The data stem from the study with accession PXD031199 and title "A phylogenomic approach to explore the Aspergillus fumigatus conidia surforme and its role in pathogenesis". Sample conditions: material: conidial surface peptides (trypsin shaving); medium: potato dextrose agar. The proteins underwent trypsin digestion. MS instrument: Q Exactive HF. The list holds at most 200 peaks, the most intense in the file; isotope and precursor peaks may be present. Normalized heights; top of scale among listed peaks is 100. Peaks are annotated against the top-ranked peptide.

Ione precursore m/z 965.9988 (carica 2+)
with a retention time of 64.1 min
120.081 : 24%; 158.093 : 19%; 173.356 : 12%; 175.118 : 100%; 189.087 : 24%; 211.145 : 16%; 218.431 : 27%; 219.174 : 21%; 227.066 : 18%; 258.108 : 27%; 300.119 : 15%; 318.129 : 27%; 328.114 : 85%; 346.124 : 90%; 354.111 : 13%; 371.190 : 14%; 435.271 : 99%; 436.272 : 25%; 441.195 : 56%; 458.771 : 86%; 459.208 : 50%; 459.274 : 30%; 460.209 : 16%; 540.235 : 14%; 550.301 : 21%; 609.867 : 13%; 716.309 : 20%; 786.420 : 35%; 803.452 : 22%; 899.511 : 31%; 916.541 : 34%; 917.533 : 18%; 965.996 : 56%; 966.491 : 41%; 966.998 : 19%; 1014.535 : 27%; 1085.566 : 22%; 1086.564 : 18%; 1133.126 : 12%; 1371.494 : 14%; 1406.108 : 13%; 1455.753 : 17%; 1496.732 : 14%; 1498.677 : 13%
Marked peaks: 120.08 is immonium F; 158.09 is y1-NH3; 175.12 is y1; 211.15 is int IP; 227.07 is b2-H2O; 258.11 is int QE; 318.13 is a3; 328.11 is b3-H2O; 346.12 is b3; 371.19 is int IQE; 435.27 is y3; 436.27 is y3 iso1; 441.20 is b4-H2O; 459.21 is b4; 460.21 is b4 iso1; 550.30 is y4; 716.31 is b6; 786.42 is y6-NH3; 803.45 is y6; 899.51 is y7-NH3; 916.54 is y7; 966.00 is prec^2+; 966.49 is prec^2+ iso1; 967.00 is prec^2+ iso2; 1014.54 is y8-NH3; 1085.57 is y9-NH3; 1086.56 is y9-NH3 iso1; 1455.75 is y12-NH3; 1496.73 is b13
Assignment: (ac)-SDTIQELADIPRDFLR, 0.99
Modified residues: acetylation on the N-terminus; Molecular formula: C84H135N23O29; Error: +1.8 ppm; Bonds covered: 8 of 15; Precursor neutral mass: 1929.983 Da